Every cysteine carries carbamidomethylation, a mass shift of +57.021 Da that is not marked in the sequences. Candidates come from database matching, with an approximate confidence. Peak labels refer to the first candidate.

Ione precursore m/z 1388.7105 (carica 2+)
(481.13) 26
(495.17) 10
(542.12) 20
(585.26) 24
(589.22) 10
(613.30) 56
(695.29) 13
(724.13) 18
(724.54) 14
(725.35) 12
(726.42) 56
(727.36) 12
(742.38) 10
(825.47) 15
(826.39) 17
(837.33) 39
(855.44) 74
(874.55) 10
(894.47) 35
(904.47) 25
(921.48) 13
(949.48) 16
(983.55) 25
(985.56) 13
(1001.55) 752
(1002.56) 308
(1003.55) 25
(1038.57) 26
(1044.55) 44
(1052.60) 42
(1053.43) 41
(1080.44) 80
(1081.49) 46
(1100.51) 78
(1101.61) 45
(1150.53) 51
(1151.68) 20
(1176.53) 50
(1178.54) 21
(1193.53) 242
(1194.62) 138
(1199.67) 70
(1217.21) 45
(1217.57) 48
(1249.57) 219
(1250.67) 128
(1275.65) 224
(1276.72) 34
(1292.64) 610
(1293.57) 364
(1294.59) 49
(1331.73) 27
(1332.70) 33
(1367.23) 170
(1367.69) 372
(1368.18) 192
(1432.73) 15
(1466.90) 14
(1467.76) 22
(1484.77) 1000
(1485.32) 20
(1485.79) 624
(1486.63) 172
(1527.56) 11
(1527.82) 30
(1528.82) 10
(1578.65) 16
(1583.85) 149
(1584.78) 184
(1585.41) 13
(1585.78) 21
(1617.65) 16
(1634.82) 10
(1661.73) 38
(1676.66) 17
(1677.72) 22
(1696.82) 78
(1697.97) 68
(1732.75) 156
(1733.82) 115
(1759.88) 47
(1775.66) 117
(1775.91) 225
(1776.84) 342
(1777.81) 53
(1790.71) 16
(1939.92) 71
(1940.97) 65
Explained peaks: [(904.47, "y8"), (1001.55, "y9"), (1100.51, "y10"), (1199.67, "y11"), (1484.77, "y14"), (1583.85, "y15"), (1696.82, "y16"), (1939.92, "y18"), (1217.21, "y23++"), (1331.73, "y26++"), (481.13, "b5"), (837.33, "b9"), (894.47, "b10"), (1080.44, "b11"), (1193.53, "b12"), (1292.64, "b13"), (1775.91, "b18"), (983.55, "y9-H2O"), (1467.76, "y14-NH3"), (1176.53, "b12-NH3"), (1052.60, "a11"), (1002.56, "y9 13C"), (1081.49, "b11 13C"), (1101.61, "y10 13C"), (1194.62, "b12 13C"), (1293.57, "b13 13C"), (1697.97, "y16 13C"), (1940.97, "y18 13C")]
Likeliest peptide: (+43.01)-ASAAHGGELGWIVPGMVVPPFAEAIEK (moderate, 70%)

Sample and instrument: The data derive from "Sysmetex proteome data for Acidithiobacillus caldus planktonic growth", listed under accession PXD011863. This sample is of Acidithiobacillus caldus origin. Cells pelleted, proteins acetone-precipitated, urea/thiourea dissolved, reduced, alkylated, digested with LysC and trypsin, STAGE-tip cleanup; nanoUPLC HSS T3 C18, 180 min gradient, LTQ Orbitrap Elite positive mode, CID ion-trap MS/MS. Sample details: material: planktonic cells. Cleaved with trypsin. MS/MS acquired on LTQ Orbitrap Elite. The fragment scans are low resolution (about ±0.5 m/z).